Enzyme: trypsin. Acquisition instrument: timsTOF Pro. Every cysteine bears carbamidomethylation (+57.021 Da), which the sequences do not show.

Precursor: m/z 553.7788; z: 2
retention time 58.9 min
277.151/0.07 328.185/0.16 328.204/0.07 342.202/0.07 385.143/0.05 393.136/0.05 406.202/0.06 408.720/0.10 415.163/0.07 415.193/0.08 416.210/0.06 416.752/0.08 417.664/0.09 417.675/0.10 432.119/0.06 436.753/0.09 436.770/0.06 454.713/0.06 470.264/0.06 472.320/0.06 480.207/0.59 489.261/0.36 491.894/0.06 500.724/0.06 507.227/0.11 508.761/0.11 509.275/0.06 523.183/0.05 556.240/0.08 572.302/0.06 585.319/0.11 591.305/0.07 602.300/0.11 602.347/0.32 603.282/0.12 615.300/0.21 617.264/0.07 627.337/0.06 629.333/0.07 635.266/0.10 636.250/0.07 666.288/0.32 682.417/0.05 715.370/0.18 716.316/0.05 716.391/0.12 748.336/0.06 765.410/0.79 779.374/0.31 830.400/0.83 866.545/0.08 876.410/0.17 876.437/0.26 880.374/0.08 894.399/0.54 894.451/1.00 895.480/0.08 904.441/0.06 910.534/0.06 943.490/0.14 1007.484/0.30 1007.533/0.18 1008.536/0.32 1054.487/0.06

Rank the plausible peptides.
VLDLWDM[+15.9949]AK
ID confidence: firm, 99%

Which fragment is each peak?
480.207 -> y4 | 666.288 -> y5 +W | 779.374 -> y6 +L | 894.399 -> y7 +D | 1007.484 -> y8 +L | 328.185 -> b3 +VLD | 416.210 -> y4-64 | 715.370 -> y6-64 | 830.400 -> y7-64 | 943.490 -> y8-64 | 342.202 -> LDL internal | 415.193 -> DLW internal

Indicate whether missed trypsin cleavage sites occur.
Missed sites: 0.

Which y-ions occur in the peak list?
y4, y5, y6, y7 and y8.